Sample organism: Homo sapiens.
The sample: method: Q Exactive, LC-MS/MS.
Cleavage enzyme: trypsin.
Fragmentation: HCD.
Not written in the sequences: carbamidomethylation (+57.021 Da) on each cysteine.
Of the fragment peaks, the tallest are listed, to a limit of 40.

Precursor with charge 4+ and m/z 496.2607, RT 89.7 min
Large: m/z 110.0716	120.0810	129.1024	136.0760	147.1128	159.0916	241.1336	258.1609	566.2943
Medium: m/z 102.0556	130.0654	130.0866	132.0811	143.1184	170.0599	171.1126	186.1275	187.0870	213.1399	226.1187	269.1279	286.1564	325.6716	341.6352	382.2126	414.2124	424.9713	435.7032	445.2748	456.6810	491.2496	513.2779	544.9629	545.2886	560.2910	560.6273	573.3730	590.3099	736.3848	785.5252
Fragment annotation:
y1+: 147.1128
y4+: 445.2748
y5+: 573.3730
y7+: 785.5252
y13++: 736.3848
y15+++: 566.2943
y15++++: 424.9713
b2+: 286.1564
y1-H2O+: 129.1024
y1-NH3+: 130.0866
a2+: 258.1609
internal-GI-CO: 143.1184
internal-GI: 171.1126
internal-PQ: 226.1187
imm(E): 102.0556
imm(H): 110.0716
imm(W): 159.0916
ID: WVPQM[Oxidation]GDHTEVLKGIQK
Confidence: 0.90
PTMs: oxidation on M5
Formula: C88H140N24O26S
Calculated mass: 1981.0091 Da
Error: +2.3 ppm
Cleavages seen: 6 of 16
Source protein: Hydroxymethylglutaryl-CoA lyase, mitochondrial (HMGCL, P35914)
Residues: 81-97
Precursor neutral mass: 1981.014 Da
Residues the ladder does not order: W1-V2, P3-Q4, M5-E10, V11-L12, G14-Q16